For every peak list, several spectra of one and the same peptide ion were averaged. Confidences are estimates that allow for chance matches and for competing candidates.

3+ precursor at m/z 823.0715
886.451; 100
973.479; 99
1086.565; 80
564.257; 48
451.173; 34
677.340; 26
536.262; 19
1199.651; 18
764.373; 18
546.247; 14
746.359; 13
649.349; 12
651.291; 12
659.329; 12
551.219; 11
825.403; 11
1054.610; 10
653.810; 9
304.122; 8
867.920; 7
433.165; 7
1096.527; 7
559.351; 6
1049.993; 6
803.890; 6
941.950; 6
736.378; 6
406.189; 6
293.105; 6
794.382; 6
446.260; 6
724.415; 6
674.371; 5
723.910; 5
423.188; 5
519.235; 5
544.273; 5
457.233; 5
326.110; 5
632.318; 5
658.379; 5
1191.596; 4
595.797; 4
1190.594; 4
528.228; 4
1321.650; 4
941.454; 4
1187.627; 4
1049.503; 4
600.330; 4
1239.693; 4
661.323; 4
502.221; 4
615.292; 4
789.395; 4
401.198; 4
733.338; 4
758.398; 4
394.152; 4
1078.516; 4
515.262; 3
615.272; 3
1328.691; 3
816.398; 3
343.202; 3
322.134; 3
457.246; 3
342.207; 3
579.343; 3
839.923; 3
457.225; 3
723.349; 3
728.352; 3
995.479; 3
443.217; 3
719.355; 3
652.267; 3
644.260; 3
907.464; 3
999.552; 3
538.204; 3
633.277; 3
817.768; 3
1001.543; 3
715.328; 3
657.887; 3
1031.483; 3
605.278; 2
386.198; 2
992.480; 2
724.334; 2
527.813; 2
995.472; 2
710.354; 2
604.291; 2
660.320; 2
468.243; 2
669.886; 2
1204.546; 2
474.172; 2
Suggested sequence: VGGGVDTFGASTVEPWIAAHGDPAR
Probability: 0.90
PTMs: none
Formula: C109H163N31O35
Calculated monoisotopic mass: 2466.1928 Da
Matched intensity: 8%
Bond coverage: 10 of 24
Peak labels:
- 343.202: y3
- 515.262: y5
- 723.349: y7
- 794.382: y8
- 907.464: y9
- 1190.594: y11
- 595.797: y11++
- 660.320: y12++
- 803.890: y15++
- 867.920: y17++
- 941.454: y18++
- 733.338: b8
- 715.328: b8-H2O
- 1031.483: b12-H2O
- 941.950: y18++ isotope
- 1191.596: y11 isotope

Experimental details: Species of origin: Zea mays. How were the ions fragmented? By CID.